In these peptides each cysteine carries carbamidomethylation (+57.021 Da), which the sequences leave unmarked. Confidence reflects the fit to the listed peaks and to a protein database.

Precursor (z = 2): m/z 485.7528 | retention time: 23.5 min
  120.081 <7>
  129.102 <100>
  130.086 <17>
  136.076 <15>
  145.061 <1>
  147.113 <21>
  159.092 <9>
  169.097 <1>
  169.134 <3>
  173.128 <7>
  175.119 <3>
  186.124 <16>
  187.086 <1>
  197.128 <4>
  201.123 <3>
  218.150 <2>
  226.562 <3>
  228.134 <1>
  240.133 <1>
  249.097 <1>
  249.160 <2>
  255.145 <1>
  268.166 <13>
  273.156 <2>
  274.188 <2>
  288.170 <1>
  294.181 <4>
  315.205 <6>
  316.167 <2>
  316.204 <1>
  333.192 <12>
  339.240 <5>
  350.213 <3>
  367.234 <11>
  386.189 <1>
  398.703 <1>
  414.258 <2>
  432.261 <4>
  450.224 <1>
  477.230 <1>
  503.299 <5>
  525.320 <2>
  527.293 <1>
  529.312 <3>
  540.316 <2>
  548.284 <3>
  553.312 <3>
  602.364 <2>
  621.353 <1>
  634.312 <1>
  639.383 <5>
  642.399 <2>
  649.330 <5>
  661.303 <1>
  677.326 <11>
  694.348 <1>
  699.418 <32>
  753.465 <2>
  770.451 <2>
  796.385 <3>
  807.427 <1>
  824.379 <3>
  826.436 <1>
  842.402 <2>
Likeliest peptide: YIRDEFK
Reliability: confident
Monoisotopic mass: 969.4920 Da
Mass error: -1.0 ppm
Matched intensity: 49%
Cleavages seen: 5 of 6
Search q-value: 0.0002
Labelled peaks:
120.081,Imm-F
129.102,y1-H2O
130.086,y1-NH3
136.076,Imm-Y
147.113,y1
249.160,a2
294.181,y2
548.284,b4
649.330,a5
677.326,b5
694.348,y5
807.427,y6

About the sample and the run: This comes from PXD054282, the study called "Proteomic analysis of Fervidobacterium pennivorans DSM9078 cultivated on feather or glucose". Organism(s): Fervidobacterium pennivorans DSM 9078. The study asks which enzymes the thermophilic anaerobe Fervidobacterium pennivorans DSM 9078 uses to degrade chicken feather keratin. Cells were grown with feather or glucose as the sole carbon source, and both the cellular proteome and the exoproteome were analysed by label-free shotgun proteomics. Sample conditions: strain: DSM 9078; genome: CP003260. Cleaved with trypsin. Spectra from Orbitrap Exploris 480.